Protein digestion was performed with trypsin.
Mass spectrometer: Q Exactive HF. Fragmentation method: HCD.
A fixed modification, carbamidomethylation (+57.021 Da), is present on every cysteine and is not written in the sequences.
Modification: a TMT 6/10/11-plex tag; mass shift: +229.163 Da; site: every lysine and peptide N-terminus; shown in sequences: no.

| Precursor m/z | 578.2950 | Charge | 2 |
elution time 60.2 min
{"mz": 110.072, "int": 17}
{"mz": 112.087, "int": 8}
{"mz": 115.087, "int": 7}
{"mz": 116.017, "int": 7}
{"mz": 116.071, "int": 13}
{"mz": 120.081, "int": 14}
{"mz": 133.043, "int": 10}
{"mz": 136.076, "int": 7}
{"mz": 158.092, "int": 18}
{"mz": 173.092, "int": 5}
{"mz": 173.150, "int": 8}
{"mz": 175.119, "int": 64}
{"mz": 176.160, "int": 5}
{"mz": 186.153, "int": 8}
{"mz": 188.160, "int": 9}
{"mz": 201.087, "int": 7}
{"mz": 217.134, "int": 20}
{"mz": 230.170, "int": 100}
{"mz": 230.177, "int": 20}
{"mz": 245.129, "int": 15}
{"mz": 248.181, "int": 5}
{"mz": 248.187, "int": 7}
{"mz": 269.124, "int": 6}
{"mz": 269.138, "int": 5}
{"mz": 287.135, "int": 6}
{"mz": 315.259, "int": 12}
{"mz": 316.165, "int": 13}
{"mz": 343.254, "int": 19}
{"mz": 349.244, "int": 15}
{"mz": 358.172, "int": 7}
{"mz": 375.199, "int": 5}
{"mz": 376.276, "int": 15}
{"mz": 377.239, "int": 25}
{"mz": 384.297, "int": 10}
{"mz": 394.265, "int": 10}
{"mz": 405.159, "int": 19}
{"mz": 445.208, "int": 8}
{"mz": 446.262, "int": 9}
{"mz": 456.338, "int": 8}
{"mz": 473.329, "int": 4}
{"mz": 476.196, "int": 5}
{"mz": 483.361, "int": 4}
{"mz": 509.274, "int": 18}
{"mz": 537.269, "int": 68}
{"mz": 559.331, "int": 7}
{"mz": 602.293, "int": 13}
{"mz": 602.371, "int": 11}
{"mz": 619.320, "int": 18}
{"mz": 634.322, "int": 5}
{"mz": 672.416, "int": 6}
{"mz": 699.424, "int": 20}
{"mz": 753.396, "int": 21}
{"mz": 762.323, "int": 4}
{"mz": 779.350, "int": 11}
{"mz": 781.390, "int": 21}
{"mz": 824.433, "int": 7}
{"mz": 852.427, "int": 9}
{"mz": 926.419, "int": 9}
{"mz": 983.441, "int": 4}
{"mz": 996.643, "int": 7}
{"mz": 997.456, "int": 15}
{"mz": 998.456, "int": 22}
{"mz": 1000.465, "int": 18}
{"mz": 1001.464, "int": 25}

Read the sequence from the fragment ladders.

Precursor at m/z 578.2950 and 2+, hence neutral mass 1154.575 Da.

Here is the y series, read from the C-terminus and starting from water plus a proton (19.018):
y1 175.119: +156.101 = R
y3 375.199: +200.080 = a mass that would fit A + E
y5 619.320: +244.121 = a mass that would fit F + P, or L/I + M
y6 779.350: +160.030 = C(+57.02)
MH+ - last y ion: 376.23 = F with the terminal +229.16

b fragments, read from the N-terminus, starting with one proton (1.007):
b1 377.239: +376.232 = F with the terminal +229.16
b2 537.269: +160.030 = C(+57.02)
b3 634.322: +97.053 = P
b4 781.390: +147.068 = F
b5 852.427: +71.037 = A
End of the b ladder to MH+ - H2O: 285.15 = a mass that would fit E + R, or V + W

b 852.427 plus y 175.119 differs from the neutral mass plus two protons by 129.04 = E

The peptide that matches is FCPFAER, with a calculated mass of 1154.575 Da.

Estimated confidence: near certain, 99%
Peak identities:
ion	m/z
cleaved tag	230.170
b2	537.269
y1	175.119
b1	377.239
b4	781.390
a4	753.396
internal CPF	405.159
a2	509.274
y1-NH3	158.092
y5	619.320
a1	349.244
Imm-F	120.081
internal PFA	316.165
y5-NH3	602.293
y6	779.350
Imm-C(cam)	133.043
b5	852.427
Imm-R-NH3	112.087
internal PFAE	445.208
y3-NH3	358.172
a5	824.433
y2-NH3	287.135
y3	375.199
internal CPFA	476.196
b3	634.322
y6-NH3	762.323